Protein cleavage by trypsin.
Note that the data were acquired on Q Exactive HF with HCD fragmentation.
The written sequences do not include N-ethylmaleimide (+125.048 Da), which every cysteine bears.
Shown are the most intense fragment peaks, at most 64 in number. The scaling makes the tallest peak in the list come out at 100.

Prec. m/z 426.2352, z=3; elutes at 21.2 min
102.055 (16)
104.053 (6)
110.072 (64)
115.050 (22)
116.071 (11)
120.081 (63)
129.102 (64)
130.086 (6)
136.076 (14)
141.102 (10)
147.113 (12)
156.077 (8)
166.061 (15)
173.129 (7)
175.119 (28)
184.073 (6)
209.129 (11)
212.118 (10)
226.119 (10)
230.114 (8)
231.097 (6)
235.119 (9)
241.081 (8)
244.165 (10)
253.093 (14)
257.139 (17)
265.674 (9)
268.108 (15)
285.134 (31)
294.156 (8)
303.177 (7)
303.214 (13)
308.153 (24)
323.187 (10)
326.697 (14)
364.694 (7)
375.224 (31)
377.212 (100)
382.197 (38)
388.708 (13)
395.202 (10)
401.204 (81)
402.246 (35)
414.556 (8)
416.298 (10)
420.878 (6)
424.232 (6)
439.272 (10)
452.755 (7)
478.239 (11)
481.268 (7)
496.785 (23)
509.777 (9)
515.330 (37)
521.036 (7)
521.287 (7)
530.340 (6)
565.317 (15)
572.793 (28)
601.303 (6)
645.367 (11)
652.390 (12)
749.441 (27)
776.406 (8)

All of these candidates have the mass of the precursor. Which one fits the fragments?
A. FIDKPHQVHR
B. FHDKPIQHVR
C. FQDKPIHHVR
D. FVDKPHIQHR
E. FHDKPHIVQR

E

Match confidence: almost certain, 99%
Matched peaks:
110.072: Imm-H
120.081: Imm-F
175.119: y1+
257.139: a2+
285.134: b2+
303.177: y2+
326.697: y5++
375.224: y6++
377.212: y9+++
402.246: y3+
439.272: y7++
478.239: int HDKP
496.785: y8++
515.330: y4+
565.317: y9++
652.390: y5+
749.441: y6+